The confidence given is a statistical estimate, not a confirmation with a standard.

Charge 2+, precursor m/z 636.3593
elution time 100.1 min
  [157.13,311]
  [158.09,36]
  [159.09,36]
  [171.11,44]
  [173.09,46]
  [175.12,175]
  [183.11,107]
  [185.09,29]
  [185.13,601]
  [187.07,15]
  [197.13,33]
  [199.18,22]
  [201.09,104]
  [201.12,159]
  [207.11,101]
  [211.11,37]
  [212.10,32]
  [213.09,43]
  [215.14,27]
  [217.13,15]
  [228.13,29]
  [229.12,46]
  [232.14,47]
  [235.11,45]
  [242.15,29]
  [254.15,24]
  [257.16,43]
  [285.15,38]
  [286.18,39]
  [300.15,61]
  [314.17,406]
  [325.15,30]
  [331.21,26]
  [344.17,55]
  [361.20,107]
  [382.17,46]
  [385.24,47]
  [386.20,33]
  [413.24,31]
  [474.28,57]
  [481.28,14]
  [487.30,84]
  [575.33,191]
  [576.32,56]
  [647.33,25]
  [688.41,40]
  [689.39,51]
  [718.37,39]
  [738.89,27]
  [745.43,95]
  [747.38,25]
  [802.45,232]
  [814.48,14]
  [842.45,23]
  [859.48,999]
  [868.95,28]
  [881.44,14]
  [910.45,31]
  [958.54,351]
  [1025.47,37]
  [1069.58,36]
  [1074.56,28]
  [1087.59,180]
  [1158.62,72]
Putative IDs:
  LAEVGGGITIWR - 99%
PTMs: none
Backbone bonds with an ion: 11 of 11
From protein: Adenine deaminase (ade, Q5LM18)
Protein positions: 509-520
Taxon: Ruegeria pomeroyi
Observed mass: 1270.704 Da
Matched peaks: 157.13 is a2; 158.09 is y1-NH3; 159.09 is imm. W; 171.11 is internal-GI; 173.09 is internal-AE-CO; 175.12 is y1; 185.13 is b2; 197.13 is internal-IT-H2O; 201.09 is internal-AE; 201.12 is internal-EV-CO; 211.11 is internal-EV-H2O; 215.14 is internal-IT; 228.13 is internal-GGI; 229.12 is internal-EV; 285.15 is internal-GGGI; 286.18 is a3; 300.15 is internal-AEV; 314.17 is b3; 344.17 is y2-NH3; 361.20 is y2; 385.24 is a4; 413.24 is b4; 474.28 is y3; 575.33 is y4; 688.41 is y5; 745.43 is y6; 802.45 is y7; 842.45 is y8-NH3; 859.48 is y8; 958.54 is y9; 1069.58 is y10-H2O; 1087.59 is y10; 1158.62 is y11

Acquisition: The study's record names Alteromonas macleodii and Ruegeria pomeroyi DSS-3. Proteins were digested with trypsin. The data come from Orbitrap Fusion.